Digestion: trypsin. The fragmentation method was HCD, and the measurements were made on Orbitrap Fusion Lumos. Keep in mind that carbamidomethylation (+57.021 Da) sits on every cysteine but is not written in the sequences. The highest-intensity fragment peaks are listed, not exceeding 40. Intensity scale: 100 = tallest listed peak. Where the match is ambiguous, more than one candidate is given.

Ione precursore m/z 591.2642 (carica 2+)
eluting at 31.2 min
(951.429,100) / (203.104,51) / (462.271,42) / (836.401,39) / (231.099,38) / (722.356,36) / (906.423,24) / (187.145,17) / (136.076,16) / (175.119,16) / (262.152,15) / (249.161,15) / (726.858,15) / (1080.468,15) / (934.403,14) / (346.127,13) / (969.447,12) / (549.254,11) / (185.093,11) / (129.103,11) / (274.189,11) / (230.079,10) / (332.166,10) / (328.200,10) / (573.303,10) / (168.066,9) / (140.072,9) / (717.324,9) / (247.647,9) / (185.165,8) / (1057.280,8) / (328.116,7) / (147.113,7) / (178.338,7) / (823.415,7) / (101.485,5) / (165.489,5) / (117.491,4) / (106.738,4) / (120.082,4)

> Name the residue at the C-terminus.
R (arginine).

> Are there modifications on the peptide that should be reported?
None to report.

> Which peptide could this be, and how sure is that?
TEDNMESISR (confidence 99%)

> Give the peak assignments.
175.119 y1+; 203.104 a2+; 230.079 internal DN; 231.099 b2+; 262.152 y2+; 328.116 b3-H2O+; 346.127 b3+; 462.271 y4+; 573.303 y5-H2O+; 722.356 y6+; 836.401 y7+; 934.403 y8-NH3+; 951.429 y8+; 1080.468 y9+